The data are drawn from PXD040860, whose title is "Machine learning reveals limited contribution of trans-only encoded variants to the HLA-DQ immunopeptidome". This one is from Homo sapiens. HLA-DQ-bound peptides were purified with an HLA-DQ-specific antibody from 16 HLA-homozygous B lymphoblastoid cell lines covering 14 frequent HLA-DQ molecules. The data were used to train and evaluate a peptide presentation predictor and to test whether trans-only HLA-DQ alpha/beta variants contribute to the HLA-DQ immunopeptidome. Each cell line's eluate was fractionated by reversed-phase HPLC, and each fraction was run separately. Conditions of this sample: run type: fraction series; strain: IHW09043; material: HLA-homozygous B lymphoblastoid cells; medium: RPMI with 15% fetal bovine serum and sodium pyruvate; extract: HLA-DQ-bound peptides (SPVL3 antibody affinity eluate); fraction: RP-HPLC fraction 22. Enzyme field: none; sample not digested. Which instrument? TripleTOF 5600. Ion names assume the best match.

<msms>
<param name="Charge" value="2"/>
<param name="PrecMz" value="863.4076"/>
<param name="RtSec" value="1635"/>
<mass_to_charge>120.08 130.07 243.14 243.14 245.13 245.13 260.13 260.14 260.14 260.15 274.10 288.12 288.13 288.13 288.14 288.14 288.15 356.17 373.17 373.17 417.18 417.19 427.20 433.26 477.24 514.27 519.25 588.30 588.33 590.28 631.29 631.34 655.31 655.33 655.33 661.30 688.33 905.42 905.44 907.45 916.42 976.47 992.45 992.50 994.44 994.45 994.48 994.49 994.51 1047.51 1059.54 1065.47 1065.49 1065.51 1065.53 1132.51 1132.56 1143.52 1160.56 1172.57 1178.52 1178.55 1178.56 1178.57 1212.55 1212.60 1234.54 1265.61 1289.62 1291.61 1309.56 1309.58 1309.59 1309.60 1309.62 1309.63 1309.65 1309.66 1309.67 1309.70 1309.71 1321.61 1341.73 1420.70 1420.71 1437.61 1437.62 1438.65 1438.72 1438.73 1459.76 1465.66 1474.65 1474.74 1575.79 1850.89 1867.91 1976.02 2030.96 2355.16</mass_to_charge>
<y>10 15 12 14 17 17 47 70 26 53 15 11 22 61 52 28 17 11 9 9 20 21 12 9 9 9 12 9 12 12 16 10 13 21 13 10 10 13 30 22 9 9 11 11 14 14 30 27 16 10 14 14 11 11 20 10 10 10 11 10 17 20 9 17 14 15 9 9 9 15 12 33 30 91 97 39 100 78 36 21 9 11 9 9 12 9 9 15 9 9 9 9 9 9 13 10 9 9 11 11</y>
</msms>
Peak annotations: 243.14: y2-H2O; 260.14: a2; 288.14: b2; 417.18: b3; 655.31: y13^2; 661.30: b5; 907.45: y9; 976.47: y10-H2O; 994.48: y10; 1047.51: y11-H2O; 1065.51: y11; 1212.55: y12; 1291.61: y13-H2O; 1309.62: y13; 1321.61: b12; 1438.65: y14; 1465.66: b14
Peptide call: TWEPFASGKTSESGEL
Chance of being right: 0.99
Modifications: none | Elemental formula: C76H112N18O28 | Calculated mass: 1724.7893 Da | Precursor error: +6.5 ppm | Explained intensity: 22% | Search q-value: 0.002 | Order not fixed by the main ion series: T1-W2, G8-E12, S13-G14, E15-L16